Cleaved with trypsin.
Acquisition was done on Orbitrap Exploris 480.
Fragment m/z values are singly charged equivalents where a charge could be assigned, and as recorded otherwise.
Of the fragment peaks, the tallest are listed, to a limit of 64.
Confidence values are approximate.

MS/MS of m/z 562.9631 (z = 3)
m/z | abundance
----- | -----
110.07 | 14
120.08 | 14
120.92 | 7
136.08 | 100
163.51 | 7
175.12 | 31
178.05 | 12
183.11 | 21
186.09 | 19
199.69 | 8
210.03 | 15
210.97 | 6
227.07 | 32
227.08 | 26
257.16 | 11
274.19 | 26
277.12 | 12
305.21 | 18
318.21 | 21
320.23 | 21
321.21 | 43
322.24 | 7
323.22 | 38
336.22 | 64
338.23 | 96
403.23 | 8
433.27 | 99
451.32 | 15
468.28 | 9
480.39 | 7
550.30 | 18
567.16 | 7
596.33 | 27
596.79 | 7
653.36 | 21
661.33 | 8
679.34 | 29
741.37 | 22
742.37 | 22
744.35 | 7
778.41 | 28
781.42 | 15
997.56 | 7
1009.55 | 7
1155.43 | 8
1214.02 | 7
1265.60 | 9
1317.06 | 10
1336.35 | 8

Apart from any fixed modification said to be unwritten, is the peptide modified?
Yes, report a TMTpro tag on the N-terminus.

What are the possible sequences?
[TMTpro]-QYGQQVEFEVR, probability 99%

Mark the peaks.
175.12  y1
274.19  y2
403.23  y3
550.30  y4
679.34  y5
778.41  y6
433.27  b1
596.33  b2
653.36  b3
781.42  b4
257.16  y2-NH3
661.33  y5-H2O
186.09  internal-GQ
277.12  internal-EF
120.08  F immonium
136.08  Y immonium
305.21  cleaved tag

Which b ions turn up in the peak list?
b1, b2, b3 and b4.

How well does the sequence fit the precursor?
We calculate m/z 562.9639, so the error is -1.4 ppm.

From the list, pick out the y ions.
y1, y2, y3, y4, y5 and y6.

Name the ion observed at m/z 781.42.
The peak at m/z 781.42 is b4: the first 4 residues (QYGQ), charge 1+.